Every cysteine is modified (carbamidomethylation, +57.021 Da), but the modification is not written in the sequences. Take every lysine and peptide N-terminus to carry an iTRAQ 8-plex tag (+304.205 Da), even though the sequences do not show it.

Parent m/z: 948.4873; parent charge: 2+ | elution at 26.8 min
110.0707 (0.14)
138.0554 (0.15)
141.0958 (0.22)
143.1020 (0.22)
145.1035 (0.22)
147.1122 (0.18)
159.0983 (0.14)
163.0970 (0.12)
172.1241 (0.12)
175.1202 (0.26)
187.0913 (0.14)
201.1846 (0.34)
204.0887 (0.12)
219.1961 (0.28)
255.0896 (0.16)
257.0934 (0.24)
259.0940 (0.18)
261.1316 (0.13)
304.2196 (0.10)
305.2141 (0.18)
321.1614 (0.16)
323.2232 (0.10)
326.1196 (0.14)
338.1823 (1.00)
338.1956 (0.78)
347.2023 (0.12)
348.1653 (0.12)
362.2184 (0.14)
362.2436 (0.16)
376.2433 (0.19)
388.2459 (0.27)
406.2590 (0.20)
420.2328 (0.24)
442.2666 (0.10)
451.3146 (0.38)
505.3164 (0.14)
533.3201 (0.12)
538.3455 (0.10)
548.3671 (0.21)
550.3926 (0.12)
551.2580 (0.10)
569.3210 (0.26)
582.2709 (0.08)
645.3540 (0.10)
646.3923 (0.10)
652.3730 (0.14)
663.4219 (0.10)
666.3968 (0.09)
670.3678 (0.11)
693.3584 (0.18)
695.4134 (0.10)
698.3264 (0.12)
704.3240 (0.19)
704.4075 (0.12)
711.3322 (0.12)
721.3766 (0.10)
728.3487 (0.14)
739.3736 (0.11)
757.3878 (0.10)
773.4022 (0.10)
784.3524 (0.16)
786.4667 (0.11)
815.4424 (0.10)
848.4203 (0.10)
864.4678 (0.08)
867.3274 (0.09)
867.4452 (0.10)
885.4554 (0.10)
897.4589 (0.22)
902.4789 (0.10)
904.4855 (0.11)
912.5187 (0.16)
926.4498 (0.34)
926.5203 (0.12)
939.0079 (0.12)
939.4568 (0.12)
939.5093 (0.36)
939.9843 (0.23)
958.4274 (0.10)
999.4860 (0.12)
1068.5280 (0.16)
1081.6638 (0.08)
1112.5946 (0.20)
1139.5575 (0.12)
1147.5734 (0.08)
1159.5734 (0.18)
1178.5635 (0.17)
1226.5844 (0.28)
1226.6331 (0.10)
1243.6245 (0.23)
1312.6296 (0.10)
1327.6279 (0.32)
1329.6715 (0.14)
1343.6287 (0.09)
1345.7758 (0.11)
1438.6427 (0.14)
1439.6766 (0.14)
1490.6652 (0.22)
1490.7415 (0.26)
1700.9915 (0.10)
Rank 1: TYTSAGNLMSLDYR
Certainty: secure
PTMs: only the fixed ones
Elemental formula: C75[13C]7H130N21[15N]O27S
Precursor error: +10.5 ppm
Share of listed intensity explained: 28%
Cleavages seen: 11 of 13
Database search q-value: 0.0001
Precursor neutral mass: 1894.960 Da
Residues the ladder does not order: S10-D12
Ions assigned:
mz,ion
175.1202,y1
305.2141,tag ion
321.1614,y2-NH3
338.1823,y2
406.2590,b1
569.3210,b2
652.3730,b3-H2O
670.3678,b3
784.3524,y6
867.4452,b6-H2O
885.4554,b6
897.4589,y7
939.4568,parent-H2O^2+
999.4860,b7
1068.5280,y9
1112.5946,b8
1139.5575,y10
1226.5844,y11
1243.6245,b9
1312.6296,b10-H2O
1327.6279,y12
1490.6652,y13

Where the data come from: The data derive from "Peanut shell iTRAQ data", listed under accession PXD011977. The biological source of the sample is Arachis hypogaea. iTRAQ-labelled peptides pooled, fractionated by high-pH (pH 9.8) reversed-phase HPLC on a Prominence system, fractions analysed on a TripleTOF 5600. For digestion, trypsin was used. The data come from TripleTOF 5600.